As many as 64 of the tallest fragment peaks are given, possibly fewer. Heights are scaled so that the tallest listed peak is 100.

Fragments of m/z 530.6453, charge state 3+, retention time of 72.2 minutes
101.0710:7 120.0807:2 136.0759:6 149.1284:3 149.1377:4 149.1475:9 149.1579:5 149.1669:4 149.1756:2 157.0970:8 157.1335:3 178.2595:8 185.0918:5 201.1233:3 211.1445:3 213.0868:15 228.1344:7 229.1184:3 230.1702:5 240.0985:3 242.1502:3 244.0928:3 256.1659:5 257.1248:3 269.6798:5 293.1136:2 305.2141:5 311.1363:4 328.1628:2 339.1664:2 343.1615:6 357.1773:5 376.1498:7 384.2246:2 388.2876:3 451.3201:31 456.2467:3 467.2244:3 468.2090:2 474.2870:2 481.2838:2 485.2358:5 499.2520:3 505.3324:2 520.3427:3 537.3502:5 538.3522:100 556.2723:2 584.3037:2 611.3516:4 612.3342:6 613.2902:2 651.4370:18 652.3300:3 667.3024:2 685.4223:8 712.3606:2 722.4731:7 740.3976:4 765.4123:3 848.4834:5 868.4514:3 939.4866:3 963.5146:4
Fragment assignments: y1 (451.32) | y2 (538.35) | y2 2+ (269.68) | y3 (651.44) | y4 (722.47) | b2 (157.10) | b3 (256.17) | b4 (384.22) | b5 (499.25) | b6 (612.33) | b7 (740.40) | b8 (868.45) | b9 (939.49) | y2-H2O (520.34) | y6-NH3 2+ (481.28) | internal IS (201.12) | internal VQ (228.13) | internal DL (229.12) | internal LQ (242.15) | internal QD (244.09) | internal QQ (257.12) | internal QQA (328.16) | internal VQD (343.16) | internal QDL (357.18) | internal VQDL (456.25) | internal QDLQ (485.24) | Imm-Q (101.07) | intact tag (305.21)
Plausible peptides:
1. GVVQDLQQAISK(+304.21) (99%)
Calculated mass: 1588.9109 Da
Mass error: +2.0 ppm
Cleavages seen: 10 of 11
Protein match: Elongation factor 1-delta (Eef1d, P57776)
Protein positions: 96-107
Taxon: Mus musculus

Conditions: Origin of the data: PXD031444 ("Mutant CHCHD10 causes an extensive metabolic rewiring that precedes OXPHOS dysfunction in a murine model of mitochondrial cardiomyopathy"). Sample species: Mus musculus. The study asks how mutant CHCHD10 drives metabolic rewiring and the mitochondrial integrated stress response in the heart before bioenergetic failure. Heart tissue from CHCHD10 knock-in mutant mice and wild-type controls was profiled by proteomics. Experimental condition: material: heart. Digestion was done with trypsin. MS2 spectra: HCD, acquired on Orbitrap Fusion Lumos.